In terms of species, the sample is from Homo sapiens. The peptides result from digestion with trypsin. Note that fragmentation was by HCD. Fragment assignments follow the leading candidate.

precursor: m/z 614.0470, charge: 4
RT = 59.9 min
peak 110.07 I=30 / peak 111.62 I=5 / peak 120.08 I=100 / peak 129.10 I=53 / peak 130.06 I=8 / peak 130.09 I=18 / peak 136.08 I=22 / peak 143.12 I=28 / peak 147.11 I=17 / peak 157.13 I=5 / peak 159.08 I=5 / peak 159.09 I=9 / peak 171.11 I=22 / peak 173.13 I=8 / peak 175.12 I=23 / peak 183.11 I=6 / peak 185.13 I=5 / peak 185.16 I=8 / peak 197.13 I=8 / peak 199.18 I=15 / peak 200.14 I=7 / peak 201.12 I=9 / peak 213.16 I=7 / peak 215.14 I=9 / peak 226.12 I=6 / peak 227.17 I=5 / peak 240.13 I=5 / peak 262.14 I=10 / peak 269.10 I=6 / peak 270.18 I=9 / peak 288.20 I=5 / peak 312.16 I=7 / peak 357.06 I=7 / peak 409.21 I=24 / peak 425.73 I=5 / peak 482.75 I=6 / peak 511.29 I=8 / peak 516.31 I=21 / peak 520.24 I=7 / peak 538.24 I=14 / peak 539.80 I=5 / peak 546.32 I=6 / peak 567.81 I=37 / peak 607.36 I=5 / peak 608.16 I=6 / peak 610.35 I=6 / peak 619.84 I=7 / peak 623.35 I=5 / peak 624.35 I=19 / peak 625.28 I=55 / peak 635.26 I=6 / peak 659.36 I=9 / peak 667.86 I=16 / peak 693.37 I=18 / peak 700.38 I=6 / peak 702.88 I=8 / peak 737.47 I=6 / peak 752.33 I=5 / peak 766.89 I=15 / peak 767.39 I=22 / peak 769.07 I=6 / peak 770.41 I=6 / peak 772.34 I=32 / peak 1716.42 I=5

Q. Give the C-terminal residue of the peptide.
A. It is lysine (K).

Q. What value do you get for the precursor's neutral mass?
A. 2452.159 Da, from (m/z − 1.00728) × 4.

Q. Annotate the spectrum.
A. 110.07 = H immonium, 120.08 = F immonium, 129.10 = y1-H2O, 130.09 = y1-NH3, 136.08 = Y immonium, 143.12 = a2, 147.11 = y1, 171.11 = b2, 173.13 = internal LS-CO, 183.11 = internal LS-H2O, 185.16 = internal VL-CO, 201.12 = internal LS, 213.16 = internal VL, 262.14 = y2, 270.18 = b3, 409.21 = y3, 520.24 = y4-H2O, 538.24 = y4, 567.81 = b10++, 607.36 = b6, 624.35 = b11++, 625.28 = y5, 659.36 = b12-NH3++, 667.86 = b12++, 766.89 = b14-H2O++, 767.39 = b14-NH3++, 770.41 = b7, 772.34 = y6

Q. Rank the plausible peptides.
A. AVVLSHYIHNLSSEMFSEFDK (confidence 0.99)

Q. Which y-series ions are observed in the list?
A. y1, y2, y3, y4, y5 and y6.

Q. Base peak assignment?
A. That peak, m/z 120.08, is F immonium: the immonium ion of phenylalanine.